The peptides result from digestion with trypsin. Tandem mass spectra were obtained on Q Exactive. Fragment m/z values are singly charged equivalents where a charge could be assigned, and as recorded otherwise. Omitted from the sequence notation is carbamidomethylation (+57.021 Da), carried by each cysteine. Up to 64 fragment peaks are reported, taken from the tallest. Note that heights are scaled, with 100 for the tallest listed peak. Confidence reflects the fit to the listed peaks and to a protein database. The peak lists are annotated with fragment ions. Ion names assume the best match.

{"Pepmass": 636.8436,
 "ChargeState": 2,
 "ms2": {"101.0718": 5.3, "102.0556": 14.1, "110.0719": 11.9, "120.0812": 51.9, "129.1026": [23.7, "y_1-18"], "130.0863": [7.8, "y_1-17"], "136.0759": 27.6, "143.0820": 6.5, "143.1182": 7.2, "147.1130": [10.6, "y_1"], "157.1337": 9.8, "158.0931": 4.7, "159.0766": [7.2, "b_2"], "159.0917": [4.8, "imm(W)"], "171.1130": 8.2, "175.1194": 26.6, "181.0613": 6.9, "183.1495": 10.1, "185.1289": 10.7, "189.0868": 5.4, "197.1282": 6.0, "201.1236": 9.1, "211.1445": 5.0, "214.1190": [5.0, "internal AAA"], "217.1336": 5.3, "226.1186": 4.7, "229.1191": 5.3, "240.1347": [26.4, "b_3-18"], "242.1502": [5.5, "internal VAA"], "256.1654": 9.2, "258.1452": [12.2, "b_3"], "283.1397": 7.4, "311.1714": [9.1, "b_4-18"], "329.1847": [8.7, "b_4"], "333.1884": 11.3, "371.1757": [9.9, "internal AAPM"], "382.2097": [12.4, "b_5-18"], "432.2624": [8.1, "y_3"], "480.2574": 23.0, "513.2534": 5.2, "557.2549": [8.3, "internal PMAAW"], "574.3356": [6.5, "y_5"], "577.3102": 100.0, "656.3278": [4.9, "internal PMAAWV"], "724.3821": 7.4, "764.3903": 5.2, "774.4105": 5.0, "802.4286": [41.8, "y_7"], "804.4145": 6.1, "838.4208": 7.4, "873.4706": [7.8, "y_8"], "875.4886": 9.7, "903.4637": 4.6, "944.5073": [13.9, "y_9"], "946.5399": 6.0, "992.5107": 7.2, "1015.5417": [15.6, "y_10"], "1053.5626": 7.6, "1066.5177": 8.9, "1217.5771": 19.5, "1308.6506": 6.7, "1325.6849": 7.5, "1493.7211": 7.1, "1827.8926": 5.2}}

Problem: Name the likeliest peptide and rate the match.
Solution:
- ASVAAAPMAAWVK, probability 99%

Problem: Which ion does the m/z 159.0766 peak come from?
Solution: m/z 159.0766, ion b_2, the first 2 residues (AS), charge 1+.

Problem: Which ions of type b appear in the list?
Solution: b2, b3 and b4.

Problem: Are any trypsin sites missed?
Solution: The peptide contains none.